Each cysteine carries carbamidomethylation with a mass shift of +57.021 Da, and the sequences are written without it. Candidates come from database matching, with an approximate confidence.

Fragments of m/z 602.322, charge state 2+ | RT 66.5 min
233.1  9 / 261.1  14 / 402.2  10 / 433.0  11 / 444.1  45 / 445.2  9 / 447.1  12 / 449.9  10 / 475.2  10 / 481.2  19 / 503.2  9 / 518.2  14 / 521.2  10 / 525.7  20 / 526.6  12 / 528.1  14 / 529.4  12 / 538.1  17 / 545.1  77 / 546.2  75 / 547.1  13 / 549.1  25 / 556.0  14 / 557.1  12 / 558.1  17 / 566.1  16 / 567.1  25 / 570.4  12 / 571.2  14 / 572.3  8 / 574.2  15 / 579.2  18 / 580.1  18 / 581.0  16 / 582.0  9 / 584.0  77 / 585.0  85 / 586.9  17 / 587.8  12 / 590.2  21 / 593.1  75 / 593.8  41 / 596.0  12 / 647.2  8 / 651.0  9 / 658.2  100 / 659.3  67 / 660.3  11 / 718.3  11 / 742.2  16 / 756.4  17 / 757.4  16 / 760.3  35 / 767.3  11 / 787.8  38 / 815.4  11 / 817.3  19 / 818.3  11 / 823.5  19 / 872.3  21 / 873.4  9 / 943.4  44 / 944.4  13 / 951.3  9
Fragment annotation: 444.1 = y4+, 545.1 = y5+ +T, 658.2 = y6+ +I, 872.3 = y8+ +DV, 943.4 = y9+ +A, 261.1 = b2+ +FL, 447.1 = b4+ +AD, 760.3 = b7+ +VIT, 742.2 = b7-H2O+, 233.1 = a2+, 528.1 = b5-H2O+ or y5-NH3+, 593.1 = precursor-H2O++, 445.2 = y4+ 13C, 873.4 = y8+ 13C, 944.4 = y9+ 13C
Match: FLADVITPDGR (99%)
PTMs: none
From protein: Sugar fermentation stimulation protein A (sfsA, P0A824)
Protein positions: 19-29
Order not shown by the fragments: F1-L2, P8-R11

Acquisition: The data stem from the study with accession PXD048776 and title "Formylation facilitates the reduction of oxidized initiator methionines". The sample was taken from Escherichia coli. The study asks how formylation or acetylation of initiator methionines affects their oxidation and their enzymatic reduction by methionine sulfoxide reductases. These two runs appear to be in vitro assays of a formylated MobB N-terminal substrate reduced by MsrA or by MsrB. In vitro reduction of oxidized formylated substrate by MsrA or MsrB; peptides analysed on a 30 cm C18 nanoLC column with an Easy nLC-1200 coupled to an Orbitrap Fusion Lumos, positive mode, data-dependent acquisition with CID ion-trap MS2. The sample: method: C18 nanoLC, Orbitrap Fusion Lumos, positive mode, DDA CID. Digestion of the proteins employed trypsin. Fragmentation was carried out by CID. Fragment tolerance: 0.5 m/z.